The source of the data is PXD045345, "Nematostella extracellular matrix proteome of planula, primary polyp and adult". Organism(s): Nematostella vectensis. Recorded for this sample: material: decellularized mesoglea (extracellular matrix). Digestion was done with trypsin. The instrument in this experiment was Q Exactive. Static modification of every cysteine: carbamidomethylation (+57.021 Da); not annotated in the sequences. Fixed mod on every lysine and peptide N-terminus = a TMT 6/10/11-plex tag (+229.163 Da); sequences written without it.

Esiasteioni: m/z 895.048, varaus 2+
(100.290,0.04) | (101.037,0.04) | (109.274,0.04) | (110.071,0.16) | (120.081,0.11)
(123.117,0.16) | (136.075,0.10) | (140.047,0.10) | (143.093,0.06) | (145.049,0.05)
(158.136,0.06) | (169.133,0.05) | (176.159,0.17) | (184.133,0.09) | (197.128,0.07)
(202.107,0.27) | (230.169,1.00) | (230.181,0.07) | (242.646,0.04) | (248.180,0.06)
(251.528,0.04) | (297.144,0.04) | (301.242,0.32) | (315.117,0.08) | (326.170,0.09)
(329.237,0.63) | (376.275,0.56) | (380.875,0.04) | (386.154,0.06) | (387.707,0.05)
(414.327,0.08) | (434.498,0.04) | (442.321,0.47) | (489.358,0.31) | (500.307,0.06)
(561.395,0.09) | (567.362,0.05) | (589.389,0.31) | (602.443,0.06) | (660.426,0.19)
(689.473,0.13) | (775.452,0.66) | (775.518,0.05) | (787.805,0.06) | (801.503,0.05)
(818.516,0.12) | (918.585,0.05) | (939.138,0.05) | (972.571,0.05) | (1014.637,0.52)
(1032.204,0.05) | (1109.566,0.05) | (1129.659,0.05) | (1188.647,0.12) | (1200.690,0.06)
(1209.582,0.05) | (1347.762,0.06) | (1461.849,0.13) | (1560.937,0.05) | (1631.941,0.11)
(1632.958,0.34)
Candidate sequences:
- VLFADPVESILK: 99%
PTMs: only the fixed ones
Elemental formula: C79[13C]8H143N15[15N]2O22
Explained intensity: 65%
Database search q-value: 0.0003
Neutral mass: 1788.081 Da
Order taken from the database: P6-V7
Peak labels: y1 = 376.28, y2 = 489.36, y3 = 602.44, y4 = 689.47, y5 = 818.52, y7 = 1014.64, y8 = 1129.66, y9 = 1200.69, y10 = 1347.76, b1 = 329.24, b2 = 442.32, b3 = 589.39, b4 = 660.43, b5 = 775.45, a1 = 301.24, a2 = 414.33, a3 = 561.40, PV-CO internal = 169.13, PV internal = 197.13, PVE internal = 326.17, F immonium = 120.08, intact tag = 230.17